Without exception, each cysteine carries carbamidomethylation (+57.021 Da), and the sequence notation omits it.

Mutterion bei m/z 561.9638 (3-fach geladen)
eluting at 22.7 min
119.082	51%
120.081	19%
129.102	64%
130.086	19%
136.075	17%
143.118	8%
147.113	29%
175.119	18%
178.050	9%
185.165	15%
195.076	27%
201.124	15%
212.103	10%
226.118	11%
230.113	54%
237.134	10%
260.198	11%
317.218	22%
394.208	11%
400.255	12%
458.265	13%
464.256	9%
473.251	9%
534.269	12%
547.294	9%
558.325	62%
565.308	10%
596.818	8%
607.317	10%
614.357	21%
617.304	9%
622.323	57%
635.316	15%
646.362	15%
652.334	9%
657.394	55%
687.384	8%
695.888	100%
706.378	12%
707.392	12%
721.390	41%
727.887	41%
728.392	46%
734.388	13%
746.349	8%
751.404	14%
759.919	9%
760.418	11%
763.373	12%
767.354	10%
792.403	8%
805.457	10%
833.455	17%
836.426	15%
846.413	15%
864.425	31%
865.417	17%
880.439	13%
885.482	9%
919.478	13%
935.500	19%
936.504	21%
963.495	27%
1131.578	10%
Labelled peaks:
ion	m/z
y1	147.113
y2	260.198
y3	317.218
y4	464.256
y5	565.308
y6	622.323
y7	721.390
y11^2+	596.818
y12^2+	646.362
y13^2+	727.887
b2	230.113
b6	763.373
b7	864.425
b8	963.495
y1-H2O	129.102
y1-NH3	130.086
y4-CH4SO	400.255
y5-H2O	547.294
y6-CH4SO	558.325
y7-CH4SO	657.394
y12-CH4SO^2+	614.357
y13-CH4SO^2+	695.888
b2-H2O	212.103
b6-NH3	746.349
b7-H2O	846.413
a7	836.426
a8	935.500
int YVRD	534.269
imm(Y)	136.075
y13^2+ isotope	728.392
a8 isotope	936.504
Call: TQYVRDTVVGTM[Oxidation]GLK (prob. 99%)
Modifications: oxidation on M12; Theoretical neutral mass: 1682.8662 Da; Bond coverage: 12 of 14; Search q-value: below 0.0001; Protein: NAD-dependent protein deacylase sirtuin-6 (SIRT6, Q8N6T7); Position in protein: 146-160; Protein's organism: Homo sapiens; Residues the ladder does not order: T1-Q2, R5-D6

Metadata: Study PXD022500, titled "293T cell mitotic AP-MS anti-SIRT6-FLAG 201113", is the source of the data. The analysed material came from Homo sapiens. Sample details: strain: HEK293T; material: cells; treatment: paclitaxel (mitotic arrest); time: mitosis; medium: DMEM with 10% fetal bovine serum; extract: anti-FLAG immunoprecipitation, in-gel digest. Proteolysis was carried out with trypsin. Setup: Q Exactive HF, HCD.